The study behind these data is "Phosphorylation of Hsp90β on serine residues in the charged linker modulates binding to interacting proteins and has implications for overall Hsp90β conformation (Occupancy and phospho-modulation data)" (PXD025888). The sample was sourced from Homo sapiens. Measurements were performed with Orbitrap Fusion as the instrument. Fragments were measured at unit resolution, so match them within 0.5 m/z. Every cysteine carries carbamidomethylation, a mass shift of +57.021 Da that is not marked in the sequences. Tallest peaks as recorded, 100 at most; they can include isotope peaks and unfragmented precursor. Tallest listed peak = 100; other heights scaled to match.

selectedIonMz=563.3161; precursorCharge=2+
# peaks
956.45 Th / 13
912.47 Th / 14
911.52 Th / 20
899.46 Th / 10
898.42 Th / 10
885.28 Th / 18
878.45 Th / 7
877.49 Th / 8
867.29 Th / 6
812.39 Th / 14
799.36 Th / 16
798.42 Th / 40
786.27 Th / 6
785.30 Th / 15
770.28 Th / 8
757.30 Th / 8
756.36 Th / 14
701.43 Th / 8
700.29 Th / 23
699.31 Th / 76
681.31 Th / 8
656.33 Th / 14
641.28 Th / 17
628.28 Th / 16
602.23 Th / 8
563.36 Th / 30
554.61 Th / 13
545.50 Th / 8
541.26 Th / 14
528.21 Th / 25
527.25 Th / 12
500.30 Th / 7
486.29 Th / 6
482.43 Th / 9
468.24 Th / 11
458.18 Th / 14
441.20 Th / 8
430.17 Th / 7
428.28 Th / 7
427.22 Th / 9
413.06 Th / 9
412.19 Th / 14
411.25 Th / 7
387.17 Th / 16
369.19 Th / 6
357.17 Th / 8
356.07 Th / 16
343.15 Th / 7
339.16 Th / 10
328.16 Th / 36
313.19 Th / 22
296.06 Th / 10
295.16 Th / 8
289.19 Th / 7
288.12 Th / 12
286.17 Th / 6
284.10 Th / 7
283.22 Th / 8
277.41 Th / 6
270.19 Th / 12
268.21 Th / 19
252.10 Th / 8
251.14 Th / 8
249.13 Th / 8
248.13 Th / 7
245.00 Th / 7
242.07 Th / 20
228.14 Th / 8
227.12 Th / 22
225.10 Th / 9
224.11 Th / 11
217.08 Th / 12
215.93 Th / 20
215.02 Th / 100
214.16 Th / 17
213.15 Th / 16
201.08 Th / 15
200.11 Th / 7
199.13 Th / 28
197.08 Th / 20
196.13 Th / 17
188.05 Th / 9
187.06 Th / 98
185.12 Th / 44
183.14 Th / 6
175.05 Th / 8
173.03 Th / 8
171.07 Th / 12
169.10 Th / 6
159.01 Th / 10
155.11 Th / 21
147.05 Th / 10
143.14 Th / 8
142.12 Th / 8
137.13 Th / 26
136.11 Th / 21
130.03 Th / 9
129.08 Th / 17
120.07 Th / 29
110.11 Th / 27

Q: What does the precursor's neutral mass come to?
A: 1124.618 Da [(m/z − 1.00728) × 2].

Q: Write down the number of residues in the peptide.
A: A total of 11 residues.

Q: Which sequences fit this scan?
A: DVLVATDVASK(+8) - very high

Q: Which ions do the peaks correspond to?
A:
- 137.13: y1-H2O+
- 155.11: y1+
- 187.06: a2+
- 197.08: b2-H2O+
- 215.02: b2+
- 224.11: y2-H2O+
- 242.07: y2+
- 295.16: y3-H2O+
- 313.19: y3+
- 328.16: b3+
- 412.19: y4+
- 427.22: b4+
- 527.25: y5+
- 628.28: y6+
- 681.31: y7-H2O+
- 699.31: y7+
- 700.29: y7+ 13C
- 798.42: y8+
- 799.36: y8+ 13C
- 911.52: y9+
- 912.47: y9+ 13C

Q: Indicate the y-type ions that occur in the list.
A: y1, y2, y3, y4, y5, y6, y7, y8 and y9.

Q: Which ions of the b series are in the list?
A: b2, b3 and b4.

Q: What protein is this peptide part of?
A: Probable ATP-dependent RNA helicase DDX41 (DDX41, Q9UJV9), residues 484 to 494.

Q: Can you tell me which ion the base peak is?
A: At m/z 215.02 the ion is b2+, which denotes the first 2 residues (DV), charge 1+.